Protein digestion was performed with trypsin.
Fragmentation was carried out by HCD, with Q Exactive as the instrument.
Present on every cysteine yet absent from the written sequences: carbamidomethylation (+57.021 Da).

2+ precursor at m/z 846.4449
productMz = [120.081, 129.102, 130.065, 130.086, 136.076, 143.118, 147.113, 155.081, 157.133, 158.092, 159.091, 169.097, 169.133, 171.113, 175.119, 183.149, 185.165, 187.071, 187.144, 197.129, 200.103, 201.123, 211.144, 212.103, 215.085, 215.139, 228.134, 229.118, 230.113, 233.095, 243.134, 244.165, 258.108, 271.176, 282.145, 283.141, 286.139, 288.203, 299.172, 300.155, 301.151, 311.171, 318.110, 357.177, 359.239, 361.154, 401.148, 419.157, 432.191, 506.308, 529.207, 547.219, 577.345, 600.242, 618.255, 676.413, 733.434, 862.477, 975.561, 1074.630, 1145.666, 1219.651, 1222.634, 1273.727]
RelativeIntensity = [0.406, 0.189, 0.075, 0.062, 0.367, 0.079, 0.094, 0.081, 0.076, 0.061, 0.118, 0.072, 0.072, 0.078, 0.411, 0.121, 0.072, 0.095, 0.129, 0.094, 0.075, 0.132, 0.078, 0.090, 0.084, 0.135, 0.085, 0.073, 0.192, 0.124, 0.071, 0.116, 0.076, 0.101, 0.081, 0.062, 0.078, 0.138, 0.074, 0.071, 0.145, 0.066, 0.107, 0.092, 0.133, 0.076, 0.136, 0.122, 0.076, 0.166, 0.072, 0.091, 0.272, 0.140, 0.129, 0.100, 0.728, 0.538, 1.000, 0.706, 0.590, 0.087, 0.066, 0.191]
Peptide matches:
1. ADMTQAVLEGVAFALR, very strong, 99%
Chemical formula: C74H122N20O23S
Theoretical neutral mass: 1690.8712 Da
Matched intensity: 78%
Backbone bonds with an ion: 14 of 15
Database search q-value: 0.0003
Neutral mass: 1690.875 Da
Matched peaks:
Imm-F	120.081
internal AV-CO	143.118
y1-NH3	158.092
internal AV	171.113
y1	175.119
b2	187.071
internal QA	200.103
internal TQ-H2O	212.103
internal MT-H2O	215.085
internal LE-CO	215.139
internal GVA	228.134
internal TQ	230.113
internal MT	233.095
internal LE	243.134
y2-NH3	271.176
internal LEG-H2O	282.145
internal TQA-H2O	283.141
internal EGV	286.139
y2	288.203
internal QAV	299.172
internal LEG	300.155
internal TQA	301.151
b3	318.110
internal EGVA	357.177
y3	359.239
internal MTQ	361.154
b4-H2O	401.148
b4	419.157
internal MTQA	432.191
y4	506.308
b5-H2O	529.207
b5	547.219
y5	577.345
b6-H2O	600.242
b6	618.255
y6	676.413
y7	733.434
y8	862.477
y9	975.561
y10	1074.630
y11	1145.666
y12	1273.727